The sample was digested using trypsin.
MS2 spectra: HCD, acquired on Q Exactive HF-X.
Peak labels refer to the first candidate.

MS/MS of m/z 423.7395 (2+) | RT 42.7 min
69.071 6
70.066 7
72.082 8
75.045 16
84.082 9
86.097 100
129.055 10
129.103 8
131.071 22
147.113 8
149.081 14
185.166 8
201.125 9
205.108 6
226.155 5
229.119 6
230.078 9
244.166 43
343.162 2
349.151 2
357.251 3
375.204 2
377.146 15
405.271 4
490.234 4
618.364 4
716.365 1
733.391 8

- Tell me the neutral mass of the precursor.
  845.464 Da, calculated as (m/z − 1.00728) × 2.

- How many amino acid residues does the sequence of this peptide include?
  It contains 7 residues.

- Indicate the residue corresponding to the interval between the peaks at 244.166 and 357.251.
  It works out to 113.085, which fits leucine or isoleucine (L/I) (residue mass 113.084).

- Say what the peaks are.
  70.066 -> imm P | 84.082 -> imm K-NH3 | 86.097 -> imm L/I | 129.103 -> y1-H2O | 147.113 -> y1 | 201.125 -> a2 | 226.155 -> y2-H2O | 229.119 -> b2 | 230.078 -> internal DN | 244.166 -> y2 | 343.162 -> b3 | 357.251 -> y3 | 375.204 -> internal NFI | 377.146 -> internal DNF | 490.234 -> b4 | 618.364 -> y5 | 716.365 -> y6-NH3 | 733.391 -> y6

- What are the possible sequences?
  IDNFIPK
Assignment confidence: 0.99

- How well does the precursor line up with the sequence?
  m/z calculated: 423.7396. Resulting error: -0.3 ppm.